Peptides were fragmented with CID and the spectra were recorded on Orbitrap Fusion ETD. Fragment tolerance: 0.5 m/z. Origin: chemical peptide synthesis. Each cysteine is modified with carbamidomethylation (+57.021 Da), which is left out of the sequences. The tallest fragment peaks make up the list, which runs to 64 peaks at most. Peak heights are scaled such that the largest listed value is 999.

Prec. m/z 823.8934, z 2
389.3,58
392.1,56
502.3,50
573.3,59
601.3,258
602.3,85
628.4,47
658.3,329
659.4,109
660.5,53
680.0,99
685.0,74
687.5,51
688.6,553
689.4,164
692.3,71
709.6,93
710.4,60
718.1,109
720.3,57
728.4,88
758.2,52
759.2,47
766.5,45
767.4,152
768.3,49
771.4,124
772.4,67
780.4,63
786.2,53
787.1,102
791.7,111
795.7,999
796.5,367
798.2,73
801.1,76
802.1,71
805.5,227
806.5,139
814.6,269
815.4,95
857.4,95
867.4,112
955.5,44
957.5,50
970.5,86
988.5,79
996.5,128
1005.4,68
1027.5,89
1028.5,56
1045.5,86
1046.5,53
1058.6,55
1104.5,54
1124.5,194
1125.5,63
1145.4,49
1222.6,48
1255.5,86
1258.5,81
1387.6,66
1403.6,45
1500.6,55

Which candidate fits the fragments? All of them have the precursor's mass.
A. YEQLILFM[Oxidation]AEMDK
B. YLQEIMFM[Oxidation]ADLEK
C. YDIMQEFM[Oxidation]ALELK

(C)
Ion types: b and y; matched: 2 for A, 3 for B and 16 for C.

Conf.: 0.99
Marked peaks:
814.6	precursor-H2O^2+
1124.5	y9
996.5	y8
867.4	y7
1255.5	y10
1258.5	b10
685.0	y11^2+
1387.6	b11
780.4	b6
1125.5	y9 13C
573.3	y5
389.3	y3
720.3	y6
392.1	b3
1500.6	b12
502.3	y4
1145.4	b9
628.4	y10^2+